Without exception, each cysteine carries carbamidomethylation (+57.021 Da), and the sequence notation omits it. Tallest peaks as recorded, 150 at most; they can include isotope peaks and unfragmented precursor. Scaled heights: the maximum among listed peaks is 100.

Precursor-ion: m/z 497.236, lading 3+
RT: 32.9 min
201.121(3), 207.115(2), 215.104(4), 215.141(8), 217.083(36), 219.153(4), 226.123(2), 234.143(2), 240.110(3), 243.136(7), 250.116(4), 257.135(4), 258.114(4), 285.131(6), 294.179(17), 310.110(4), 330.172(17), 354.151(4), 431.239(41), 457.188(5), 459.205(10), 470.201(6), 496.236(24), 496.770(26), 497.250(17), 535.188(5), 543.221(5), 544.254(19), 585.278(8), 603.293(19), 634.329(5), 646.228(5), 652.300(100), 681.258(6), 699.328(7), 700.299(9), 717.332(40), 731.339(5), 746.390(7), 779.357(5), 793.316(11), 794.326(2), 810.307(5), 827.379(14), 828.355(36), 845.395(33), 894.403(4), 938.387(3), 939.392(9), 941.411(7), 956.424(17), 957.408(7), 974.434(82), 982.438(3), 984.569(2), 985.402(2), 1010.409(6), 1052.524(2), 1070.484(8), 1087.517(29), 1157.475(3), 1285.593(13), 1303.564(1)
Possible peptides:
1. SVSEIEQNGDHFK, 0.99
Mods: none; Formula: C63H96N18O24; Monoisotopic mass: 1488.6845 Da; Bonds covered: 8 of 12; Measured neutral mass: 1488.686 Da; Residues whose order the peaks leave open: S1-V2, S3-E4, G9-D10, F12-K13
Matched peaks: 294.179 y2 | 431.239 y3 | 603.293 y5 | 717.332 y6 | 845.395 y7 | 974.434 y8 | 1087.517 y9 | 544.254 y9++ | 652.300 y11++ | 585.278 y5-H2O | 699.328 y6-H2O | 700.299 y6-NH3 | 827.379 y7-H2O | 828.355 y7-NH3 | 956.424 y8-H2O | 957.408 y8-NH3 | 1070.484 y9-NH3 | 1285.593 y11-H2O | 215.141 internal EI-CO | 217.083 internal SE | 243.136 internal EI | 459.205 internal SEIE

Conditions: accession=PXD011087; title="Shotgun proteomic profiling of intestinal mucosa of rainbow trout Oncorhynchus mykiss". Sample source (organism): Oncorhynchus mykiss. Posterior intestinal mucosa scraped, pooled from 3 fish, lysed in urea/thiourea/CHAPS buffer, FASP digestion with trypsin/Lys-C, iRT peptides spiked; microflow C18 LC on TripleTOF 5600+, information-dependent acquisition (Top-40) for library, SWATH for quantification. Sample conditions: material: posterior intestinal mucosa; treatment: Yersinia ruckeri biotype 2 (A7959-11) bath exposure; time: 3 days post exposure; extract: FASP tryptic digest. Proteins were cut into peptides with trypsin. Acquisition was done on TripleTOF 5600.